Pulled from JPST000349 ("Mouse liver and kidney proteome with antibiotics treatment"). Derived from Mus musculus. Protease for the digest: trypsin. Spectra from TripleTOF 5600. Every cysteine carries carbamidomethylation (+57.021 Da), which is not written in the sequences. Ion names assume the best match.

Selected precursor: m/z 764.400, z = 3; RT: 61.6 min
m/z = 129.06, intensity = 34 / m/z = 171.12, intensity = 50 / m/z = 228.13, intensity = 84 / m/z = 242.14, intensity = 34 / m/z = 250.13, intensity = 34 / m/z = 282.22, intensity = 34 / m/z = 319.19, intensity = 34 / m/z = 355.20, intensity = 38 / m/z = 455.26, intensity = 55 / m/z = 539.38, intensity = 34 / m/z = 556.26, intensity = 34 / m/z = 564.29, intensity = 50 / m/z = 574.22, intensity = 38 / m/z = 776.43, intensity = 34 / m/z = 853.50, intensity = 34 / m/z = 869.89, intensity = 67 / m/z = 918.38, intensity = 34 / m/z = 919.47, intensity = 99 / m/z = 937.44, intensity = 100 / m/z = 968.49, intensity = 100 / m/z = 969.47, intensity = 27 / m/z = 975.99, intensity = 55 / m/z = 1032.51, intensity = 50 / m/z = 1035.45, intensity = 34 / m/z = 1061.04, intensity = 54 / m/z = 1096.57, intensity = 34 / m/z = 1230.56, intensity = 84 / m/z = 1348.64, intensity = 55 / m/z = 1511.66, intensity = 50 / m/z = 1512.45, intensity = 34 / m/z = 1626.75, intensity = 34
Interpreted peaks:
| m/z | ion |
|---|---|
| 319.19 | y3+ +ATK |
| 1032.51 | y8+ |
| 1348.64 | y11+ +SND |
| 1511.66 | y12+ +Y |
| 869.89 | y14++ +LN |
| 975.99 | y16++ +LV |
| 1061.04 | y18++ +GL |
| 1096.57 | y19++ +A |
| 228.13 | b3+ +VAG |
Proposed peptide: VAGLLVLNYSNDYNHWLATK
Est. probability: 90%
Close rivals: none found
Modified residues: none
Explained intensity: 32%
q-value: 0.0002
From protein: Carbamoyl-phosphate synthase [ammonia], mitochondrial (Cps1, Q8C196)
Species: Mus musculus
Neutral mass: 2290.178 Da